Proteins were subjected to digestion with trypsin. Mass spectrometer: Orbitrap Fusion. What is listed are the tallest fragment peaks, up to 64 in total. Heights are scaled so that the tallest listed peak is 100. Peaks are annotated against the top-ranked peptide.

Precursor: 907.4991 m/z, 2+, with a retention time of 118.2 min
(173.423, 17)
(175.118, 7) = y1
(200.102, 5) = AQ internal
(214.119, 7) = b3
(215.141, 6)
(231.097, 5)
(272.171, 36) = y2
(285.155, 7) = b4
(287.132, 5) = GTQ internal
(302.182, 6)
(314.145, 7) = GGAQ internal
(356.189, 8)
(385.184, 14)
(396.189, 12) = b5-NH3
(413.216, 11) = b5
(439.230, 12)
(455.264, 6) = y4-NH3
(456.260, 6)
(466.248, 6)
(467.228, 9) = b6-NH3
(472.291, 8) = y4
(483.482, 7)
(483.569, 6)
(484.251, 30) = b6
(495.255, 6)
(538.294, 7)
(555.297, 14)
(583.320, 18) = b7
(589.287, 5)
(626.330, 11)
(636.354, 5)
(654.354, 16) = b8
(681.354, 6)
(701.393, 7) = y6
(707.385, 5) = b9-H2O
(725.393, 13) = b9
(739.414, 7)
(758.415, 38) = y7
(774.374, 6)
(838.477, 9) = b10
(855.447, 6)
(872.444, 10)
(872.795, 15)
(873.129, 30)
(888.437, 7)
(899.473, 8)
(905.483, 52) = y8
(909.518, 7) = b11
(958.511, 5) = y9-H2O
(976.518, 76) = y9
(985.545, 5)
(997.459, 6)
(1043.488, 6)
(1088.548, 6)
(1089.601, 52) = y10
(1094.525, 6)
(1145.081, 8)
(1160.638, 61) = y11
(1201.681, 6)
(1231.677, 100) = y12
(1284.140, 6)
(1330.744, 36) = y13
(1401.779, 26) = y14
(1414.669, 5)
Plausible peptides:
#1 VGGAQAVAALAFGTQSIPR	99%
Molecular formula: C80H132N24O24
Calculated monoisotopic mass: 1812.9846 Da
Share of listed intensity explained: 70%
Bond coverage: 14 of 18
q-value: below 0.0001
Measured neutral mass: 1812.984 Da
Order not shown by the fragments: V1-G3, T14-Q15, S16-I17